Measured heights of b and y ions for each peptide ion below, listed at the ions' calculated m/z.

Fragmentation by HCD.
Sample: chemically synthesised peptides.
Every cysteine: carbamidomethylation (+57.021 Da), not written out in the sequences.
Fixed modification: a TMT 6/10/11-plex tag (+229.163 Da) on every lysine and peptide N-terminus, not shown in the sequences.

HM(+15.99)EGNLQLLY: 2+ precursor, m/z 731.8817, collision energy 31
528.261 | 100.0 b7++
464.231 | 70.0 b6++
407.689 | 68.0 b5++
514.265 | 17.0 b2
584.803 | 17.0 b8++
927.456 | 17.0 b6
814.372 | 14.0 b5
1055.514 | 12.0 b7
295.165 | 7.0 y2
367.229 | 6.0 b1
1168.598 | 4.0 b8
182.081 | 3.0 y1
643.307 | 3.0 b3
700.329 | 2.0 b4

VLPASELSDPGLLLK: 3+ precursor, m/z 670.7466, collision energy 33
489.360 | 100.0 y2
826.487 | 80.0 b6
376.276 | 75.0 y1
1141.630 | 69.0 b9
602.444 | 62.0 y3
869.602 | 62.0 y6
442.323 | 41.0 b2
435.305 | 34.0 y6++
610.413 | 21.0 b4
329.239 | 19.0 b1
772.549 | 17.0 y5
939.571 | 15.0 b7
697.445 | 13.0 b5
1026.603 | 11.0 b8
715.528 | 10.0 y4
1295.704 | 8.0 b11
1071.661 | 4.0 y8

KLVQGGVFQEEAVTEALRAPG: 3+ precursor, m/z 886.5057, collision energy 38
521.345 | 100.0 b6++
570.879 | 72.0 b7++
814.442 | 39.0 y8
644.413 | 38.0 b8++
708.442 | 35.0 b9++
837.485 | 28.0 b11++
1242.632 | 28.0 y12
400.294 | 27.0 b3++
350.760 | 26.0 b2++
772.964 | 25.0 b10++
984.547 | 25.0 y10
584.352 | 23.0 y6
1113.590 | 23.0 y11
464.323 | 22.0 b4++
492.834 | 21.0 b5++
587.428 | 21.0 b1
913.510 | 21.0 y9
1041.682 | 17.0 b6
873.004 | 16.0 b12++
799.581 | 13.0 b3
1140.750 | 13.0 b7
173.092 | 11.0 y2
713.394 | 11.0 y7
700.512 | 10.0 b2
927.639 | 10.0 b4
1287.819 | 8.0 b8
1517.759 | 8.0 y14
294.218 | 7.0 b1++
1370.691 | 7.0 y13
400.230 | 6.0 y4

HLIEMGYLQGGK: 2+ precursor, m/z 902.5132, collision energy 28
367.229 | 100.0 b1
480.313 | 99.0 b2
593.397 | 85.0 b3
1324.713 | 85.0 y10
951.546 | 78.0 y7
1082.587 | 71.0 y8
722.440 | 67.0 b4
1211.629 | 63.0 y9
1437.797 | 62.0 y11
853.480 | 59.0 b5
490.319 | 56.0 y3
894.525 | 54.0 y6
376.276 | 41.0 y1
618.377 | 41.0 y4
1073.565 | 38.0 b7
910.502 | 36.0 b6
1314.708 | 36.0 b9
731.461 | 34.0 y5
1186.649 | 29.0 b8
433.297 | 16.0 y2

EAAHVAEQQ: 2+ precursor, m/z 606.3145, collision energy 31
469.251 | 100.0 b7++
319.677 | 87.0 b4++
533.280 | 82.0 b8++
638.346 | 81.0 b4
404.729 | 72.0 b6++
369.211 | 63.0 b5++
737.414 | 49.0 b5
501.287 | 36.0 b3
937.494 | 36.0 b7
808.451 | 33.0 b6
147.076 | 28.0 y1
275.135 | 28.0 y2
475.215 | 9.0 y4
404.178 | 5.0 y3
430.250 | 5.0 b2
574.283 | 4.0 y5
1065.553 | 3.0 b8

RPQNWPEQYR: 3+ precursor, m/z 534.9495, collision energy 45
692.336 | 100.0 y5
175.119 | 66.0 y1
456.256 | 33.0 b5++
363.216 | 30.0 b4++
466.241 | 30.0 y3
483.324 | 26.0 b2
569.304 | 25.0 b7++
595.283 | 24.0 y4
725.426 | 19.0 b4
338.182 | 12.0 y2
386.271 | 12.0 b1
878.416 | 12.0 y6
504.782 | 10.0 b6++
1217.570 | 10.0 y9
992.458 | 8.0 y7
306.195 | 7.0 b3++
611.383 | 6.0 b3
911.505 | 6.0 b5
193.639 | 5.0 b1++
1137.600 | 5.0 b7
346.672 | 4.0 y5++
633.333 | 4.0 b8++
242.166 | 3.0 b2++
714.865 | 2.0 b9++

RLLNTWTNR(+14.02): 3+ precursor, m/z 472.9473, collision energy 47
189.135 | 100.0 y1
404.225 | 89.0 y3
193.639 | 67.0 b1++
303.178 | 24.0 y2
590.305 | 20.0 y4
386.271 | 19.0 b1
691.352 | 15.0 y5
363.745 | 13.0 b4++
414.269 | 10.0 b5++
726.482 | 10.0 b4
805.395 | 7.0 y6
250.181 | 6.0 b2++
612.439 | 6.0 b3
306.723 | 5.0 b3++

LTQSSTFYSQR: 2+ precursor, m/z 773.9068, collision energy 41
175.119 | 100.0 y1
343.254 | 64.0 b1
444.302 | 34.0 b2
572.361 | 29.0 b3
847.472 | 27.0 b6
659.393 | 24.0 b4
746.425 | 24.0 b5
303.178 | 15.0 y2
390.210 | 14.0 y3
553.273 | 13.0 y4
1204.559 | 11.0 y10
700.341 | 9.0 y5
994.541 | 9.0 b7
975.453 | 8.0 y8
888.421 | 6.0 y7
1103.512 | 6.0 y9
801.389 | 5.0 y6
1372.695 | 5.0 b10
552.259 | 1.0 y9++
1157.604 | 1.0 b8

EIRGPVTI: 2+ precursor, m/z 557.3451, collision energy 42
359.213 | 100.0 b1
233.150 | 89.3 y2
755.477 | 85.7 y7
472.297 | 53.6 b2
441.274 | 39.3 b6++
642.393 | 39.3 y6
132.102 | 35.7 y1
491.798 | 35.7 b7++
343.213 | 25.0 b4++
391.740 | 25.0 b5++
628.398 | 14.3 b3
429.271 | 10.7 y4
486.292 | 10.7 y5
685.419 | 7.1 b4
782.472 | 7.1 b5
881.541 | 7.1 b6
332.218 | 3.6 y3

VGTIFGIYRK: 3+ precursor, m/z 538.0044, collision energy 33
642.387 | 100.0 y9++
600.392 | 58.9 b4
804.482 | 55.4 b6
376.276 | 53.6 y1
329.239 | 26.8 b1
487.308 | 26.8 b3
618.869 | 17.9 b9++
747.460 | 14.3 b5
917.566 | 14.3 b7
563.353 | 10.7 y7++
348.224 | 7.1 y3++
386.260 | 7.1 b2
506.811 | 7.1 y6++
613.877 | 7.1 y8++
433.276 | 5.4 y5++
266.692 | 3.6 y2++
865.546 | 3.6 y5
1283.767 | 3.6 y9

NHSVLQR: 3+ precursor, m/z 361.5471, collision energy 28
416.262 | 100.0 y3
241.140 | 62.0 b2++
515.330 | 51.0 y4
284.656 | 50.0 b3++
344.213 | 50.0 b1
602.362 | 39.0 y5
481.272 | 29.0 b2
175.119 | 25.0 y1
303.178 | 25.0 y2
568.304 | 9.0 b3
334.190 | 8.0 b4++
370.214 | 4.0 y6++
390.732 | 3.0 b5++
208.634 | 2.0 y3++
454.761 | 2.0 b6++
667.372 | 2.0 b4
258.169 | 1.0 y4++

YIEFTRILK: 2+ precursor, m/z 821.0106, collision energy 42
393.234 | 100.0 b1
376.276 | 65.0 y1
635.360 | 62.0 b3
489.360 | 42.0 y2
506.318 | 41.0 b2
602.444 | 25.0 y3
782.429 | 21.0 b4
520.292 | 14.0 b6++
883.476 | 14.0 b5
1248.788 | 14.0 y8
503.834 | 12.0 y6++
1006.661 | 11.0 y6
1039.577 | 8.0 b6
758.545 | 5.0 y4
859.593 | 4.0 y5
1265.745 | 4.0 b8
576.834 | 3.0 b7++
430.300 | 2.0 y5++

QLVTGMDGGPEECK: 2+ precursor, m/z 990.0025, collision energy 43
358.229 | 100.0 b1
471.313 | 49.0 b2
376.276 | 21.0 y1
570.381 | 21.0 b3
536.306 | 17.0 y2
1005.487 | 8.0 y7
665.349 | 7.0 y3
671.429 | 6.0 b4
728.450 | 6.0 b5
891.444 | 6.0 y5
974.518 | 4.0 b7
948.466 | 3.0 y6
794.392 | 2.0 y4
859.491 | 2.0 b6
1088.561 | 2.0 b9
1120.514 | 2.0 y8
1308.576 | 2.0 y10

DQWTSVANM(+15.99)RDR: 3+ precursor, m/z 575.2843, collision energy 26
775.367 | 100.0 b11++
175.119 | 90.0 y1
690.328 | 27.0 y11++
345.197 | 23.0 b1
659.335 | 16.0 b3
847.415 | 15.0 b5
473.256 | 12.0 b2
626.299 | 8.0 y10++
760.383 | 8.0 b4
946.483 | 6.0 b6
290.146 | 5.0 y2
297.145 | 4.0 y4++
717.854 | 4.0 b10++
482.735 | 3.0 y8++
223.627 | 2.0 y3++
354.166 | 2.0 y5++
389.685 | 2.0 y6++
439.219 | 2.0 y7++
778.362 | 2.0 y6
1017.520 | 2.0 b7